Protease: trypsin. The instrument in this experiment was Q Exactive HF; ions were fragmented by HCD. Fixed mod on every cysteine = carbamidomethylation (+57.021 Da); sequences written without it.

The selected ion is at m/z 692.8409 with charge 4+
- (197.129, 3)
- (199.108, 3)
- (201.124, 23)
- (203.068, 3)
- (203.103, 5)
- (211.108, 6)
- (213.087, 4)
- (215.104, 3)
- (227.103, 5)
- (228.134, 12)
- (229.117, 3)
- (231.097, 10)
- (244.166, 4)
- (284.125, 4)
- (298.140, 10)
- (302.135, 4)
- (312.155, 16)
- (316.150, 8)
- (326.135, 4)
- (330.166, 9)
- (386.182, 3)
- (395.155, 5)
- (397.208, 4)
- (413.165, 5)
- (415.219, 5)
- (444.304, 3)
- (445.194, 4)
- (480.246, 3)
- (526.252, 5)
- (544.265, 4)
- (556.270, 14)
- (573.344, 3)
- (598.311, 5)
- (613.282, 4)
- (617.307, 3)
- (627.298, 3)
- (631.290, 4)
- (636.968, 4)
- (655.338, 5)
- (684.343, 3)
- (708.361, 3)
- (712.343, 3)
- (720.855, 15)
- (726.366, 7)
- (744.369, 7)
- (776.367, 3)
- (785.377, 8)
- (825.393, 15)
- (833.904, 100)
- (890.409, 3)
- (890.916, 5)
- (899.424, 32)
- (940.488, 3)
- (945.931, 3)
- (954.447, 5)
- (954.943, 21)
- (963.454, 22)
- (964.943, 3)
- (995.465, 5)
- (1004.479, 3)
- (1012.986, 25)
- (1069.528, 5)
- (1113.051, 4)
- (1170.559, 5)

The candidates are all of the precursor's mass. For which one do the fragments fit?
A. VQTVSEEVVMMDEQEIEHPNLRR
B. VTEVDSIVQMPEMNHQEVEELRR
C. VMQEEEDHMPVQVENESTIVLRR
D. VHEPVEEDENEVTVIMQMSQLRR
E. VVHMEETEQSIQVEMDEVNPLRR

B, namely VTEVDSIVQMPEMNHQEVEELRR.

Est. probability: 99%
Annotation: 833.90 y13²⁺, 899.42 y14²⁺, 1012.99 y16²⁺, 201.12 b2, 963.45 y15²⁺, 954.94 y15-NH3²⁺, 312.16 b3-H2O, 720.86 y11²⁺, 825.39 y13-NH3²⁺, 556.27 y13³⁺, 228.13 internal VQ, 231.10 internal TE, 298.14 internal DSI-H2O, 330.17 b3, 785.38 y12²⁺, 316.15 internal DSI, 744.37 b7, 726.37 b7-H2O, 211.11 internal EV-H2O, 890.92 y14-NH3²⁺, 1170.56 y19²⁺, 415.22 internal VDSI, 954.45 y15-H2O²⁺, 203.10 internal TE-CO, 526.25 b5-H2O, 598.31 y9²⁺, 1069.53 y17²⁺, 655.34 y10²⁺, 227.10 internal PE, 1113.05 y18²⁺, 284.13 internal VDS-H2O, 302.14 internal VDS, 544.27 b5, 213.09 internal TE-H2O, 613.28 b6-H2O, 445.19 internal TEVD, 631.29 b6, 444.30 y3, 229.12 internal EV, 1004.48 y16-NH3²⁺, 215.10 internal VD, 573.34 y4, 712.34 y11-NH3²⁺, 776.37 y12-H2O²⁺, 203.07 internal DS, 199.11 internal PE-CO